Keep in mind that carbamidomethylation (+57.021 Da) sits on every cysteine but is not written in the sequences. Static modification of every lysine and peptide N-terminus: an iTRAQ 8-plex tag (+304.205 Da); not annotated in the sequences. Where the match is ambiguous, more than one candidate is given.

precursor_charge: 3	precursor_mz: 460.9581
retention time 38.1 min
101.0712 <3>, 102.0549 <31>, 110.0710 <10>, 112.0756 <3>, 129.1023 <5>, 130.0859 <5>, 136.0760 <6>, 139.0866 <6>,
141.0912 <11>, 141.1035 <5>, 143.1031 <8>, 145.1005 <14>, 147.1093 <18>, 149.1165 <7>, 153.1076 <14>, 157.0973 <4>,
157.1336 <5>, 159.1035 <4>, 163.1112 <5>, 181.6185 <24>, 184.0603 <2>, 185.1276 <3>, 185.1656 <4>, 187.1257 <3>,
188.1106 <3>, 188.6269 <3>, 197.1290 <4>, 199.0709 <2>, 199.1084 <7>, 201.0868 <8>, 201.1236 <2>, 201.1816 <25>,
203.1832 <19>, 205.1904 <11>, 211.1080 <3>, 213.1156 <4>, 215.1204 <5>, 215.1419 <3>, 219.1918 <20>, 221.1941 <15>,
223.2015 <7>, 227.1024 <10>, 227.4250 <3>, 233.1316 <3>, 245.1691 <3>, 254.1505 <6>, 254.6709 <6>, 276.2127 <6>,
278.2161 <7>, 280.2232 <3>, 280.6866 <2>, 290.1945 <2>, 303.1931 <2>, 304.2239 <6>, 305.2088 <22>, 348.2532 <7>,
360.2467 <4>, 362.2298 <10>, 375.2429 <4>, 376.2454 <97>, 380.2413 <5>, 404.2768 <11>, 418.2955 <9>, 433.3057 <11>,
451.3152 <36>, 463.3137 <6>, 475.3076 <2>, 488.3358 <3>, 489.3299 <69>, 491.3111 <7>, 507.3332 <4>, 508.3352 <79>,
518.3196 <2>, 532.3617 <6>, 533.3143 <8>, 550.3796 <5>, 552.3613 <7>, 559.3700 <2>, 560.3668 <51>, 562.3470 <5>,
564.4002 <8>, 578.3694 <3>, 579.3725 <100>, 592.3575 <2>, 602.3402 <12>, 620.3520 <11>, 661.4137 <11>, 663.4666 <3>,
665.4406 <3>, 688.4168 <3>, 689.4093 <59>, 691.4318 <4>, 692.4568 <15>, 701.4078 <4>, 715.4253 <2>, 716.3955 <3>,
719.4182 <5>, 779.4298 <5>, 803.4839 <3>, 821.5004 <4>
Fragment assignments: {"y1+ +K": 451.32, "y2+ +Q": 579.37, "y3+ +L": 692.46, "y4+ +E": 821.50, "b1+ +L": 418.30, "b2+ +A": 489.33, "b3+ +A": 560.37, "b4+ +E": 689.41, "y1-H2O+": 433.31, "y2-NH3+": 562.35, "y4-H2O+": 803.48, "a4+": 661.41, "immonium Q": 101.07, "immonium E": 102.05, "intact tag": 305.21}
Peptide candidates:
  LAAELQK - 80%
  IAAELQK - 20%
Measured neutral mass: 1379.852 Da

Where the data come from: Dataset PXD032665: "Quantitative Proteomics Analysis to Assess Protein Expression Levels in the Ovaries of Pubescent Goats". The sample comes from Capra hircus. Sample details: strain: Anhui white goat; material: ovary; itraq mix: prepubertal and pubertal ovaries. Proteins were subjected to digestion with trypsin. Analysis was carried out on Q Exactive HF.